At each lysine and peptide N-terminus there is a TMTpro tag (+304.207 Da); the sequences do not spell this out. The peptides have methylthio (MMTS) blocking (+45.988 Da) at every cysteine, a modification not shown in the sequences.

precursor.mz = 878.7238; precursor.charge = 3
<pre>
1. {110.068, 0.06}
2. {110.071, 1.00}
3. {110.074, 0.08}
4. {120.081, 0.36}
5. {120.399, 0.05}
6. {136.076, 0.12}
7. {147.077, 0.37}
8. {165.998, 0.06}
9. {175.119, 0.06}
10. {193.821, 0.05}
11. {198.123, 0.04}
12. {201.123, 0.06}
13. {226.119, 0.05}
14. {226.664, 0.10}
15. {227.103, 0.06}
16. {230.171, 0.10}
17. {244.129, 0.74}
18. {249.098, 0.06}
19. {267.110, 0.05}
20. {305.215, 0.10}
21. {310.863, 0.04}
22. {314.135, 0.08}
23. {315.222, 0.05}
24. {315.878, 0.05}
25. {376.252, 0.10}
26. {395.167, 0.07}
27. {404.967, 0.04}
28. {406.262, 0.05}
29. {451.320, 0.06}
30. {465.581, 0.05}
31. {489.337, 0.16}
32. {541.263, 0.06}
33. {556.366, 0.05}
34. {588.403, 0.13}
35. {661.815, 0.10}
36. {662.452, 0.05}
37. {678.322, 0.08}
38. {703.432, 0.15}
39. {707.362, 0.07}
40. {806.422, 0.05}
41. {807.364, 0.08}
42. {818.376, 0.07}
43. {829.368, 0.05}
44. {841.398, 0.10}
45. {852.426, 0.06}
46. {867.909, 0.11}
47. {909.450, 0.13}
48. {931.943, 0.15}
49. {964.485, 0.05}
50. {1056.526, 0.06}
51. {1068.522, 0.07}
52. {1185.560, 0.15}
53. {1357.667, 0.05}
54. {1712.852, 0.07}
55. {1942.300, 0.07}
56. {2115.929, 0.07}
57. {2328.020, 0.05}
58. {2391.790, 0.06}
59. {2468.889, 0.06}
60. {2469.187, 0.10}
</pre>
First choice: AIVDCGFEHPSEVQHECIPQ (0.99)
Formula: C106[13C]7H173N27[15N]2O35S4
Error: -8.0 ppm
Observed mass: 2633.150 Da
Cleavage: one end was not made by the enzyme
Order not fixed by the main ion series: P10-E12, H15-I18
Ion assignments: y_1 at 147.077, y_2 at 244.129, b_1 at 376.252, b_2 at 489.337, b_3 at 588.403, b_4 at 703.432, b_5 at 852.426, b_6 at 909.450, b_7 at 1056.526, b_8 at 1185.560, b_9(2+) at 661.815, b_12(2+) at 818.376, b_13(2+) at 867.909, b_14(2+) at 931.943, y_2-H2O at 226.119, y_2-NH3 at 227.103, internal EH-H2O at 249.098, internal EH at 267.110, internal PSE at 314.135, internal QHE at 395.167, internal PSEVQ at 541.263, internal PSEVQH at 678.322, H immonium at 110.071, F immonium at 120.081, tag ion at 305.215

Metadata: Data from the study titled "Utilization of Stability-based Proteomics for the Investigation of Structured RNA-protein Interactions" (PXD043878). Source organism: Homo sapiens. Recorded for this sample: strain: LNCaP; material: nuclear lysate. Proteins were proteolysed with trypsin. MS instrument: Orbitrap Exploris 480 | fragmentation: HCD.